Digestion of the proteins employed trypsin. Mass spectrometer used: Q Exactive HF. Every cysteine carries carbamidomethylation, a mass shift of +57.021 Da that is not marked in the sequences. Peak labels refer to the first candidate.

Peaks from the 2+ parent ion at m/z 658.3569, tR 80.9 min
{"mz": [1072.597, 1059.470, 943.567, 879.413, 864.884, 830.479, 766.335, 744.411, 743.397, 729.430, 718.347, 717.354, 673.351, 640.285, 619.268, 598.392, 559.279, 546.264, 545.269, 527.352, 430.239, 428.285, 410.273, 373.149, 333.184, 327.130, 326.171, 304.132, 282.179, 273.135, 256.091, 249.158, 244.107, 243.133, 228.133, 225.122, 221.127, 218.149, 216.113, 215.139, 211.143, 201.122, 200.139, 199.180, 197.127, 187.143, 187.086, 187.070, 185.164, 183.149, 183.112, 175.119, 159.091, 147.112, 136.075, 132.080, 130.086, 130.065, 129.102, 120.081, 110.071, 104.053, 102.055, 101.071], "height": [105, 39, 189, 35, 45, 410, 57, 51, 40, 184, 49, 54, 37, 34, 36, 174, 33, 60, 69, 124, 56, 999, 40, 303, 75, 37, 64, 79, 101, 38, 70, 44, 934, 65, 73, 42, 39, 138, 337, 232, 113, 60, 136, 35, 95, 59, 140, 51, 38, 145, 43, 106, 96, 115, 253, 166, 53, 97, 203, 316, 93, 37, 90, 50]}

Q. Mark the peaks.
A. 147.112 y1+ | 218.149 y2+ | 428.285 y4+ | 527.352 y5+ | 598.392 y6+ | 729.430 y7+ | 830.479 y8+ | 943.567 y9+ | 1072.597 y10+ | 244.107 b2+ | 373.149 b3+ | 129.102 y1-H2O+ | 130.086 y1-NH3+ | 200.139 y2-H2O+ | 201.122 y2-NH3+ | 410.273 y4-H2O+ | 216.113 a2+ | 183.149 internal PL-CO | 187.143 internal IT-CO | 197.127 internal VP | 211.143 internal PL | 215.139 internal IT | 225.122 internal EI-H2O | 243.133 internal EI | 282.179 internal PLA | 304.132 internal TMA | 102.055 imm(E) | 104.053 imm(M) | 159.091 imm(W)

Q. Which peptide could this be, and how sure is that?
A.
1. GWEITMAVPLAK | 99%

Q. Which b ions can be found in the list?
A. b2 and b3.

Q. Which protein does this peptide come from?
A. chitinase (100117528, A0A7M7H4J2), residues 186 to 197.